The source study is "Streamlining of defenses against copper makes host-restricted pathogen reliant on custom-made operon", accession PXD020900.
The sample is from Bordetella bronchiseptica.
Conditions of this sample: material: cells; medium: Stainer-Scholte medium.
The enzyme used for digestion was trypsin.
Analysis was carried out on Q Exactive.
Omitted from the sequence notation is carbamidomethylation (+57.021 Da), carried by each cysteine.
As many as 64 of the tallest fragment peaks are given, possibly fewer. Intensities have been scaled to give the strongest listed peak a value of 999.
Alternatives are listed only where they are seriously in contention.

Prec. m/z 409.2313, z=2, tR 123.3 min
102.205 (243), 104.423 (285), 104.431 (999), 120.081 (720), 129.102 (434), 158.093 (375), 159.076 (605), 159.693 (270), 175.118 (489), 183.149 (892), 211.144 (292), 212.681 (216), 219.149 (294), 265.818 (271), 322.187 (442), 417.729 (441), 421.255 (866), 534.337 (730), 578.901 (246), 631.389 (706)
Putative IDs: {"DAPLVFR": "99%"}
Share of listed intensity explained: 62% | Cleavages seen: 5 of 6 | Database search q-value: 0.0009 | Protein: 5-formyltetrahydrofolate cyclo-ligase (L490_5061, A0ABR4RFM8) | Precursor neutral mass: 816.448 Da | Residues whose order the peaks leave open: D1-A2
Labelled peaks:
102.205 243 ?
104.423 285 ?
104.431 999 ?
120.081 720 imm. F
129.102 434 ?
158.093 375 y1-NH3
159.076 605 a2
159.693 270 ?
175.118 489 y1
183.149 892 internal PL-CO
211.144 292 internal PL
212.681 216 ?
219.149 294 ?
265.818 271 ?
322.187 442 y2
417.729 441 ?
421.255 866 y3
534.337 730 y4
578.901 246 ?
631.389 706 y5